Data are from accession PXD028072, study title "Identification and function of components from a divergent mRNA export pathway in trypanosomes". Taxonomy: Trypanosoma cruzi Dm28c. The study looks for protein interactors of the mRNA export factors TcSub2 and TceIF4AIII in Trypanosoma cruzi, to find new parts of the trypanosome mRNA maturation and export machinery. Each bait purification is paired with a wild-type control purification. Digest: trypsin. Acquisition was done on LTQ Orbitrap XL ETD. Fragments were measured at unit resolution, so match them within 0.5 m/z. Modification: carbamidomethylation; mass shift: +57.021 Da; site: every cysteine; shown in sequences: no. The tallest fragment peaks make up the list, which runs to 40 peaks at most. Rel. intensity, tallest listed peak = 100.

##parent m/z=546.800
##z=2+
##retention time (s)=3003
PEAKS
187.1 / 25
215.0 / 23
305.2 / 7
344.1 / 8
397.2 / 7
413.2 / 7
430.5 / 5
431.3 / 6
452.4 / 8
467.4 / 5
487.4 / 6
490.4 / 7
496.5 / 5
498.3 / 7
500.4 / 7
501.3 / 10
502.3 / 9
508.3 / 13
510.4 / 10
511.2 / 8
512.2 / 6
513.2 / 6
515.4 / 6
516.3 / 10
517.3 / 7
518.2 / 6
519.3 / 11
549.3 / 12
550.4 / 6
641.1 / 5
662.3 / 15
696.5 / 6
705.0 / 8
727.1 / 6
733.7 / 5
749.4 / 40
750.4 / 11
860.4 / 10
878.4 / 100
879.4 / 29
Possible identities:
* TLESLPFTGK	0.99
Molecular formula: C50H81N11O16 | Calculated monoisotopic mass: 1091.5863 Da | Intensity explained: 64% | Cleavages seen: 6 of 9 | Protein's organism: Trypanosoma cruzi
Matched peaks:
- 187.1: a2 or y2-NH3
- 215.0: b2
- 305.2: y3
- 344.1: b3
- 413.2: b4-H2O
- 431.3: b4
- 496.5: y9^2
- 516.3: a5
- 549.3: y5
- 550.4: y5 isotope
- 662.3: y6
- 749.4: y7
- 750.4: y7 isotope
- 860.4: y8-H2O
- 878.4: y8
- 879.4: y8 isotope